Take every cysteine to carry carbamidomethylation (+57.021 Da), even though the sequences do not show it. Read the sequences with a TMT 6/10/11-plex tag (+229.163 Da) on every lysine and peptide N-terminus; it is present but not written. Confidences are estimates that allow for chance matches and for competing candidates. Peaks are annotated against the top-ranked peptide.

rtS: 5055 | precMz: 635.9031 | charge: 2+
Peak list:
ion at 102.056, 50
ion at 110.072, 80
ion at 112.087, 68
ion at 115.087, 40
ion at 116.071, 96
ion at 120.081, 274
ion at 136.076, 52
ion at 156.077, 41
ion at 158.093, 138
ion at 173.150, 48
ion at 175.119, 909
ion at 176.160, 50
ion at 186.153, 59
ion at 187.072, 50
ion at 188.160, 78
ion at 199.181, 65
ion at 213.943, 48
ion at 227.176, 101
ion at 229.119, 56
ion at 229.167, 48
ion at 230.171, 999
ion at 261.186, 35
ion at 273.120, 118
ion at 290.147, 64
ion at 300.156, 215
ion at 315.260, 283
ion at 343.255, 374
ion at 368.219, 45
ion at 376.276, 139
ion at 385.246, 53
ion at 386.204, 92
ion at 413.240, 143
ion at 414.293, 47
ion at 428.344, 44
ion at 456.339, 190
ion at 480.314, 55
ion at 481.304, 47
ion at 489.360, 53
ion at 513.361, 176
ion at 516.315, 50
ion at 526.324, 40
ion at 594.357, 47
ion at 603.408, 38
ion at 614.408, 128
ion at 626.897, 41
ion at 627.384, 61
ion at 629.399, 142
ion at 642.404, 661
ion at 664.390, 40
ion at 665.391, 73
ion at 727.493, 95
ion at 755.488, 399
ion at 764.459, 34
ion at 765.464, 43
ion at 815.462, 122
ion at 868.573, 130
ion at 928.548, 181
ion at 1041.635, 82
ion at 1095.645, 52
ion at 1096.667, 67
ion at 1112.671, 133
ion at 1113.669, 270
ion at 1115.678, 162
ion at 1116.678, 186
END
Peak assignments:
- 175.119: y1
- 290.147: y2
- 516.315: y4
- 629.399: y5
- 815.462: y7
- 928.548: y8
- 343.255: b1
- 456.339: b2
- 513.361: b3
- 642.404: b4
- 755.488: b5
- 868.573: b6
- 158.093: y1-17
- 273.120: y2-17
- 386.204: y3-17
- 315.260: a1
- 428.344: a2
- 614.408: a4
- 727.493: a5
- 626.897: precursor-18^2+
- 627.384: precursor-17^2+
- 187.072: internal GE
- 199.181: internal LL-28
- 227.176: internal LL
- 229.119: internal LD
- 300.156: internal LGE
- 413.240: internal LGEL
- 102.056: Imm-E
- 112.087: Imm-R-17
- 230.171: cleaved tag
Peptide: LLGELLLDR, 70%; else LLGELILDR, 30%
Mass alone cannot separate the I and L versions.

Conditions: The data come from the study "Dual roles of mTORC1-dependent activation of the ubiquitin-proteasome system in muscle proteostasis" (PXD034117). Taxonomy: Mus musculus. The sample: material: skeletal muscle. The peptides result from digestion with trypsin. MS instrument: Q Exactive HF.